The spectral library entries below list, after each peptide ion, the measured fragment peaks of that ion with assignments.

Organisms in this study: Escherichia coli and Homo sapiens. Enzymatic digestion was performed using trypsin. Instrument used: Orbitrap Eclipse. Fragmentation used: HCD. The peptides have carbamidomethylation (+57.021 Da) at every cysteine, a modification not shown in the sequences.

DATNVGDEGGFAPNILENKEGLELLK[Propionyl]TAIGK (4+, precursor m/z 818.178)
120.080 21 imm(F)
129.102 15 y1-H2O
130.086 4 y1-NH3
136.075 9
140.106 29
143.117 7
147.112 10 y1
159.076 6 a2
175.118 9
181.543 9
181.554 17
186.123 7 y2-H2O
187.071 8 b2
201.123 9
204.134 21 y2
212.102 18
215.138 8
216.097 6
224.102 5
229.117 9
242.113 7
242.149 5 int. AIG
243.133 12
244.092 7 int. EGG
286.139 7
288.119 7 b3
300.155 7 int. EGL
312.154 6
317.218 12 y3
325.187 13 int. PNI
353.181 5
355.197 5
384.151 9 b4-H2O
388.254 8 y4
402.161 9 b4
433.207 5
438.272 5 int. PNIL
456.209 5
473.236 6 a5
484.203 5 b5-NH3
489.303 17 y5
501.230 19 b5
523.797 11
535.215 5
623.297 100
634.248 5
673.423 25 y6
712.748 13 y19^3
718.401 6
736.380 21
775.434 6
784.427 8
786.507 20 y7
806.475 5
831.479 8
834.414 4
849.983 8 y15^2
860.400 8
862.463 6
899.591 15 y8
906.018 8
906.524 34 y16^2
913.465 5
916.362 9 b10
920.501 18
933.501 32
934.521 8
938.495 5
962.547 6
963.066 12 y17^2
973.483 6
1020.091 10 y18^2
1028.632 9 y9
1035.529 46
1040.556 8
1046.587 32
1047.606 8
1060.105 7 y19-NH3^2
1063.433 8 b11
1068.617 58 y19^2
1090.599 10
1104.136 8 y20^2
1117.447 10 b12-NH3
1134.469 8 b12
1134.599 12
1145.653 10
1176.653 7
1177.140 6
1177.626 9
1196.598 6
1197.617 5
1198.744 9 y11
1221.629 12
1234.689 5 y23^2
1237.642 7
1308.663 26
1327.775 6 y12
1407.735 6
1533.814 5
1550.841 21
Confidence in the match: probable